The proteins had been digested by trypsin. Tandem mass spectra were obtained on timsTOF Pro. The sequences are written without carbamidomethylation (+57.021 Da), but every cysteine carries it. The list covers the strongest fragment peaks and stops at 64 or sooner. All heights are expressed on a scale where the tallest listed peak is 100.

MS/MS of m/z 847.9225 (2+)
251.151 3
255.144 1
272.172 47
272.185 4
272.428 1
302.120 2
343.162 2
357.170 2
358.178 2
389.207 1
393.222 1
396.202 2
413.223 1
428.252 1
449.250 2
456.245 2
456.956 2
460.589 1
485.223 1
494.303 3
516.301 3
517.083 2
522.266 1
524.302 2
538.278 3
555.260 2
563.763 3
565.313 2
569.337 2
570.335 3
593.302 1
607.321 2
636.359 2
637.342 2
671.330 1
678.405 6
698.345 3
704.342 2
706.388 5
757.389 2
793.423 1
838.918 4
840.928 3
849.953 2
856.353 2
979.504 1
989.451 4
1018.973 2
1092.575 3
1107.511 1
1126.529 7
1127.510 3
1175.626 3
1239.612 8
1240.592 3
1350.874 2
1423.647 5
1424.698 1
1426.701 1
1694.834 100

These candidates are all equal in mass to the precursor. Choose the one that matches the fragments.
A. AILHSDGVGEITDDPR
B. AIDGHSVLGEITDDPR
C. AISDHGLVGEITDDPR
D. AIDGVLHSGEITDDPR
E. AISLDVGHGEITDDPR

The peptide is AIDGVLHSGEITDDPR (D). Matches among the b and y ions: 6 for A, 7 for B, 5 for C, 14 for D and 5 for E.

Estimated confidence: confident
Fragment assignments: 255.144 (y2-NH3+), 272.172 (y2+), 357.170 (b4+), 428.252 (a5+), 456.245 (b5+), 563.763 (y10++), 569.337 (b6+), 698.345 (y13++), 706.388 (b7+), 793.423 (b8+), 838.918 (parent-H2O++), 979.504 (b10+), 989.451 (y9+), 1092.575 (b11+), 1126.529 (y10+), 1175.626 (b12-H2O+), 1239.612 (y11+), 1423.647 (b14+), 1694.834 (parent+)